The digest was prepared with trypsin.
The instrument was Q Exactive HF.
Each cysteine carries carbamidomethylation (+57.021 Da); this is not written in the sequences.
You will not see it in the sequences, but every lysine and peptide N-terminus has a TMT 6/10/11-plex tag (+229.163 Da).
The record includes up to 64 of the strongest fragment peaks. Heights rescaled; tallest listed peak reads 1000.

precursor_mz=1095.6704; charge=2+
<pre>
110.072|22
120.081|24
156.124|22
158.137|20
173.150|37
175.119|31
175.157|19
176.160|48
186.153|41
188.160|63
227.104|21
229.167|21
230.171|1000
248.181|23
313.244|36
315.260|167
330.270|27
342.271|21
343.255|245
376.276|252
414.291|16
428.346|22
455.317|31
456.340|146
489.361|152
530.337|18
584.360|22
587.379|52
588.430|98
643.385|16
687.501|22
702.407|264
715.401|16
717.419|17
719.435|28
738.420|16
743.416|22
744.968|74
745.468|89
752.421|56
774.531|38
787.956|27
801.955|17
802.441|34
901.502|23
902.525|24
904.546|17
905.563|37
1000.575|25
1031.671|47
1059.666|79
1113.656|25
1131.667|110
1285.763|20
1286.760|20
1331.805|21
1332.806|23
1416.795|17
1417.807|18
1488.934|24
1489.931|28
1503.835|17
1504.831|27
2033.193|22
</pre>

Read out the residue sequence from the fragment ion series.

The neutral mass of the precursor (m/z 1095.6704, 2+) is 2189.326 Da.

The y-ion series, read from the C-terminus, with a start of 19.018 (water plus a proton):
y1 376.276: +357.258 = K(+229.16)
y2 489.361: +113.085 = L/I
y3 588.430: +99.069 = V
y4 687.501: +99.071 = V
y5 774.531: +87.030 = S
y6 905.563: +131.032 = M
y8 1131.667: +226.104 = a gap that could be E + P
y9 1488.934: +357.267 = K(+229.16)
Remaining mass between the last y ion and MH+: 701.40 = a gap that this step does not resolve

We read the b series from the N-terminus, starting from a proton (1.007):
b1 343.255: +342.248 = L/I with the terminal +229.16
b2 456.340: +113.085 = L/I
b3 587.379: +131.039 = M
b4 702.407: +115.028 = D
b5 1059.666: +357.259 = K(+229.16)
b7 1285.763: +226.097 = a gap that could be E + P
b8 1416.795: +131.032 = M
b9 1503.835: +87.040 = S

What the steps support is LLMDK<226.097>MSVVLK; they leave the rest open. Any L could be I.

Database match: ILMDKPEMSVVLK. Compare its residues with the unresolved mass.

Gap 226.097 -> PE (226.095)
Its calculated mass is 2189.314 Da, and the precursor gives 2189.326.

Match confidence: 99%
Labelled peaks:
230.171 → tag ion
702.407 → b4+
376.276 → y1+
343.255 → b1+
315.260 → a1+
489.361 → y2+
456.340 → b2+
1131.667 → y8+
588.430 → y3+
745.468 → y9++ iso1
1059.666 → b5+
744.968 → y9++
752.421 → b9++
587.379 → b3+
1031.671 → a5+
774.531 → y5+
905.563 → y6+
455.317 → internal-KP
1489.931 → y9+ iso1
1504.831 → b9+ iso1
1113.656 → y8-H2O+
1488.934 → y9+
428.346 → a2+
687.501 → y4+
584.360 → internal-KPE
743.416 → b9-H2O++
227.104 → internal-PE
1286.760 → b7+ iso1
1285.763 → b7+
1417.807 → b8+ iso1
1416.795 → b8+
1503.835 → b9+
801.955 → b10++
717.419 → internal-LMDK
643.385 → b7++
715.401 → internal-KPEM